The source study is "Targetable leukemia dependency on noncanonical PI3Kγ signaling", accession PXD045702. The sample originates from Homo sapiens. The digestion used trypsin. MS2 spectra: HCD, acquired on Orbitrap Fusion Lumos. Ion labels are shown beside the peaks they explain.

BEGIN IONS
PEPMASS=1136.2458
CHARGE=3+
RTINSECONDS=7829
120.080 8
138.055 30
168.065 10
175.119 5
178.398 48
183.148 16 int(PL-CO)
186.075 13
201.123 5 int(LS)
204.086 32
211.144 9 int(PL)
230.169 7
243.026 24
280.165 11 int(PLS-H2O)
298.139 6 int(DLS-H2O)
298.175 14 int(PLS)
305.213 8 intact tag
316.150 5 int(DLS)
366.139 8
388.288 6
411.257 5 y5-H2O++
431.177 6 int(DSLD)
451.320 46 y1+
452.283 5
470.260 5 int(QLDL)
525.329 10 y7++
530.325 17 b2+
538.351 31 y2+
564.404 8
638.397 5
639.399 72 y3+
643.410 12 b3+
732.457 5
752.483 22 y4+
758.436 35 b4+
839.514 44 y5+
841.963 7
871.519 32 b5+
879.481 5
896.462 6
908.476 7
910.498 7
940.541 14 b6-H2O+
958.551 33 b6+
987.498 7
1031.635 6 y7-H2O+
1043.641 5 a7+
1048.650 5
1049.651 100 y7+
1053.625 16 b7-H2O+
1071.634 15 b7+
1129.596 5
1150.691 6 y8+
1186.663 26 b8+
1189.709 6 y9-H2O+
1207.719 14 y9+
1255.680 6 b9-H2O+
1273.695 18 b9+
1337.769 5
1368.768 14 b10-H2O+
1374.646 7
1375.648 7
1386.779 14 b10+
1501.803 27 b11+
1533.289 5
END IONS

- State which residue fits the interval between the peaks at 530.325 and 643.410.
  The residue matching the gap of 113.085 is leucine or isoleucine (L/I), residue mass 113.084.

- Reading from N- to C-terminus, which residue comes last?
  Lysine (K)

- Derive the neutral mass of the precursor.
  (m/z − 1.00728) × 3 = 3405.716 Da.

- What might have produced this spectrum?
  - [TMTpro]-PQLDLSIDSLDLS[Phospho]C[Carbamidomethyl]EEGTPLSITSK[TMTpro]	good

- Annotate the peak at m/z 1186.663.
  m/z 1186.663 is b8+: the first 8 residues (PQLDLSID), charge 1+.

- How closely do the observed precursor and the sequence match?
  We calculate m/z 1136.2447, so the error is +1.0 ppm.